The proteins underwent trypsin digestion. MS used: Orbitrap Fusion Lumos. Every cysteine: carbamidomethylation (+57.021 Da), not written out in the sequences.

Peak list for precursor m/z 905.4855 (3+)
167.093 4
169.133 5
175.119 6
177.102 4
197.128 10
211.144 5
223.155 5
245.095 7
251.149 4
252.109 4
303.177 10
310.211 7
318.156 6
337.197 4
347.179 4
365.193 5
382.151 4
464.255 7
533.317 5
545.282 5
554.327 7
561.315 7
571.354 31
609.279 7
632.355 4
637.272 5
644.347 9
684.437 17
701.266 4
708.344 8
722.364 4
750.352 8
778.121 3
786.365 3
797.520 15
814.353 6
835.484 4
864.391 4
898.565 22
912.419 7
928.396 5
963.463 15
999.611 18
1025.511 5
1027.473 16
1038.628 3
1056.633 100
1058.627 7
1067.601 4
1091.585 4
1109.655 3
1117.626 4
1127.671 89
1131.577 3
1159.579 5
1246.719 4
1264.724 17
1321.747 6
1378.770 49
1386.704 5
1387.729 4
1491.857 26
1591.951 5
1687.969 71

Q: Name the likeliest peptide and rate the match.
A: {"GFDPM[+15.9949]HINVPVIGGHAGTTIIPLVSR": 0.99}

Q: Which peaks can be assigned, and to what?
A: 169.133 (internal-VP-CO), 175.119 (y_1), 177.102 (a_2), 197.128 (internal-VP), 211.144 (internal-IP), 223.155 (internal-HI-CO), 245.095 (internal-PM[+15.9949]), 251.149 (internal-HI), 252.109 (internal-GGH), 310.211 (internal-PVI), 365.193 (internal-HIN), 382.151 (internal-PM[+15.9949]H), 464.255 (internal-HINV), 554.327 (y_5-NH3), 561.315 (internal-PVIGGH), 571.354 (y_5), 609.279 (internal-PM[+15.9949]HIN), 637.272 (b_6-CH4SO), 684.437 (y_6), 701.266 (b_6), 708.344 (internal-PM[+15.9949]HINV), 750.352 (b_7-CH4SO), 797.520 (y_7), 814.353 (b_7), 835.484 (y_17-H2O^2+), 864.391 (b_8-CH4SO), 898.565 (y_8), 928.396 (b_8), 963.463 (b_9-CH4SO), 999.611 (y_9), 1027.473 (b_9), 1038.628 (y_10-H2O), 1056.633 (y_10), 1067.601 (y_21-NH3^2+), 1109.655 (y_11-H2O), 1127.671 (y_11), 1159.579 (b_11-CH4SO), 1246.719 (y_12-H2O), 1264.724 (y_12), 1321.747 (y_13), 1378.770 (y_14), 1386.704 (b_14-CH4SO), 1491.857 (y_15), 1687.969 (y_17)

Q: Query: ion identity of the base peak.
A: The ion at m/z 1056.633 is y_10, corresponding to the last 10 residues (GTTIIPLVSR), charge 1+.

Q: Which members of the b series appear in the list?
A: b6, b7, b8 and b9.

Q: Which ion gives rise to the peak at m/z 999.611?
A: m/z 999.611, ion y_9, the last 9 residues (TTIIPLVSR), charge 1+.

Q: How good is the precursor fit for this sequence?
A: Theoretical m/z = 905.4864, thus error = -1.0 ppm.